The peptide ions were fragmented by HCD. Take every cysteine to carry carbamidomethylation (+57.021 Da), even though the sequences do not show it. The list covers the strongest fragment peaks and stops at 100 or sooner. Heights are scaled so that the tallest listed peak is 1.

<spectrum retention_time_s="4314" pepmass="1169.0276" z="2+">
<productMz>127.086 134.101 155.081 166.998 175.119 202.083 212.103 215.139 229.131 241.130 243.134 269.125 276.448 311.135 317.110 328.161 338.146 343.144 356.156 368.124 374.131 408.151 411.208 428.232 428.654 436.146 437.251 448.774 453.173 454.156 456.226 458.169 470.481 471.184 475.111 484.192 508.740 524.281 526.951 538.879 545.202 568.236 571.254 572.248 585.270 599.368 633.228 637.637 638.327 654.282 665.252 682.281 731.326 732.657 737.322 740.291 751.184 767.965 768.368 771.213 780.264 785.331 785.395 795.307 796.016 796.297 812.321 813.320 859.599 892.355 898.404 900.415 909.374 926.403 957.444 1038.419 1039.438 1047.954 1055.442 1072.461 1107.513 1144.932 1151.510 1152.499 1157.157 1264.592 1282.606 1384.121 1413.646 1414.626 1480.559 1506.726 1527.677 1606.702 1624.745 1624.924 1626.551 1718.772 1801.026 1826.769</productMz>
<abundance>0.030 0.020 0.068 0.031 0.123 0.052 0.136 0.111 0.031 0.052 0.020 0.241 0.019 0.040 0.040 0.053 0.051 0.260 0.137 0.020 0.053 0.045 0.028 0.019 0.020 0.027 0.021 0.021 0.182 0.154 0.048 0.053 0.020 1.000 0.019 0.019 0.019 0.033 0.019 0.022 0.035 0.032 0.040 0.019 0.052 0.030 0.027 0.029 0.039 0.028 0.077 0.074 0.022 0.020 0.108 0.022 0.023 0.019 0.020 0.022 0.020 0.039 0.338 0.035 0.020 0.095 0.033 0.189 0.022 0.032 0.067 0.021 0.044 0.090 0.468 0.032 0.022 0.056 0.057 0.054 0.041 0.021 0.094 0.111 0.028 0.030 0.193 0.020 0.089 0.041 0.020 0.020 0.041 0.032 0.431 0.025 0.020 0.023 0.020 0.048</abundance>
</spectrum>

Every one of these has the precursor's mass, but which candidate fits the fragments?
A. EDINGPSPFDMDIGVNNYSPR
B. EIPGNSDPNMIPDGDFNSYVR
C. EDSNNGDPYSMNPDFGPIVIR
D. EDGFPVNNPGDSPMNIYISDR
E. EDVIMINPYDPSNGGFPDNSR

Option: B; peptide: EIPGNSDPNMIPDGDFNSYVR. Number of matched b and y ions: 5 for A, 16 for B, 1 for C, 1 for D and 1 for E.

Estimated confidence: 99%
Marked peaks:
y1: 175.12
y3: 437.25
y4: 524.28
y5: 638.33
y6: 785.40
y7: 900.42
y8: 957.44
y9: 1072.46
y10^2+: 585.27
y11: 1282.61
y12: 1413.65
y13: 1527.68
y14: 1624.75
y19^2+: 1047.95
b2: 243.13
b10: 1055.44
y6-17: 768.37
y10-17: 1152.50
y11-18: 1264.59
y19-17^2+: 1039.44
b10-17: 1038.42
b11-17: 1151.51
a2: 215.14
internal-PGN: 269.13
internal-NSD: 317.11
internal-PNM: 343.14
internal-PGNS: 356.16
internal-GNSD: 374.13
internal-PNMI: 456.23
internal-DPNM: 458.17
internal-PGNSD: 471.18
internal-PGNSDP: 568.24